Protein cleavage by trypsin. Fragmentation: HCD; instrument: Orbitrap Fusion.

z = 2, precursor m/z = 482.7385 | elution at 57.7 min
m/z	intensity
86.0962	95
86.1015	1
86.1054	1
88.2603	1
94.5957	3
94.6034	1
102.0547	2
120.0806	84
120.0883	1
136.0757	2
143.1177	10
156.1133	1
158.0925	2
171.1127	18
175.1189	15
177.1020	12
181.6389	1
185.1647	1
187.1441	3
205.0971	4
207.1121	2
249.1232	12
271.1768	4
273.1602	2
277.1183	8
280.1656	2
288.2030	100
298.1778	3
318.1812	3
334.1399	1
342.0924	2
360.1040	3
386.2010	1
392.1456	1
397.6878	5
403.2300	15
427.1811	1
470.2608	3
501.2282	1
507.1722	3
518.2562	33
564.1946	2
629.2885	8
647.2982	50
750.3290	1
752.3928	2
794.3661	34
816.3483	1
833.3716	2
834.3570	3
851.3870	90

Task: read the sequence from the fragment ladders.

The precursor has m/z 482.7385 and charge 2+, which gives a neutral mass of 963.462 Da.

From a start of water plus a proton (19.018), the y ions read from the C-terminal end:
y1 175.1189: +156.1011 = R
y2 288.2030: +113.0841 = L/I
y3 403.2300: +115.0270 = D
y4 518.2562: +115.0262 = D
y5 647.2982: +129.0420 = E
y6 794.3661: +147.0679 = F
y7 851.3870: +57.0209 = G
Last y ion to MH+: 113.08 = L/I

From a start of one proton (1.007), the b ions read from the N-terminal end:
b2 171.1127: +170.1054 = maybe A + V, or G + L/I; order not shown
b3 318.1812: +147.0685 = F

It matches LGFEDDIR, which is 963.466 Da by calculation. These steps cannot tell L from I.

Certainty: 99%
Peak identities:
288.2030  y2
86.0962  immonium L/I
851.3870  y7
120.0806  immonium F
647.2982  y5
794.3661  y6
518.2562  y4
171.1127  b2
175.1189  y1
403.2300  y3
249.1232  internal FE-28
177.1020  internal GF-28
143.1177  a2
277.1183  internal FE
629.2885  y5-18
397.6878  y6^2+
205.0971  internal GF
271.1768  y2-17
507.1722  internal FEDD
318.1812  b3
834.3570  y7-17
360.1040  internal EDD
833.3716  y7-18
158.0925  y1-17
342.0924  internal EDD-18
102.0547  immonium E
501.2282  y4-17
386.2010  y3-17
392.1456  internal FED
334.1399  internal GFE